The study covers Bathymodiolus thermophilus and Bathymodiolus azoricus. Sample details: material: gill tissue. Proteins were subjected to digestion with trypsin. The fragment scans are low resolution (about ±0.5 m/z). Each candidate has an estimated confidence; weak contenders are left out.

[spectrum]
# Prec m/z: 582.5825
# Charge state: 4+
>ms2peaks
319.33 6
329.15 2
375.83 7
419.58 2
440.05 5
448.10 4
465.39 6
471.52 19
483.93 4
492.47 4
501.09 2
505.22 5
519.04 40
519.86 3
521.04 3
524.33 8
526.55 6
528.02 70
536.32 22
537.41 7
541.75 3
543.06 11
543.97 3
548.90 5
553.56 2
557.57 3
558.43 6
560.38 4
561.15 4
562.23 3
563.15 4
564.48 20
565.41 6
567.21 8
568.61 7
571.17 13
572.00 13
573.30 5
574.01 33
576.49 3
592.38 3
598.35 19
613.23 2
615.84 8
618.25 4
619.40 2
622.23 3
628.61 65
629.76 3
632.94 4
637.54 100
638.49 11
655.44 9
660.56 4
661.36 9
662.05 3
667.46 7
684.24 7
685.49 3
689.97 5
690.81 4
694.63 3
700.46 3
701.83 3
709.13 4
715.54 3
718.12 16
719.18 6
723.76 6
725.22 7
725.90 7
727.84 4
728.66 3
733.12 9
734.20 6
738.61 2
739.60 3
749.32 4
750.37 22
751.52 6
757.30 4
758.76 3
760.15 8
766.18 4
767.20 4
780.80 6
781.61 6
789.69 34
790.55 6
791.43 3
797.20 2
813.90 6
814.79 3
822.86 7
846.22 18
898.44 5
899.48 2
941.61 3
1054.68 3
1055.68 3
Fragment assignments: 329.15 = b4, 528.02 = b10^2, 536.32 = y5, 537.41 = y5 iso1, 571.17 = b6, 637.54 = y13^2 or y6, 661.36 = b13^2, 750.37 = y7, 751.52 = y7 iso1, 789.69 = b16^2, 846.22 = b17^2, 898.44 = b9, 899.48 = b9 iso1, 1054.68 = b10
Sequence: ASGIELIITRPLGGAQLTANFGK, 99%
Elemental formula: C104H175N29O31
Theoretical neutral mass: 2326.3009 Da
Bond coverage: 8 of 22
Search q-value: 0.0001
Neutral mass: 2326.301 Da
Order taken from the database: A1-I4, E5-L6, I7-T9, P11-G13, G14-Q16, A19-K23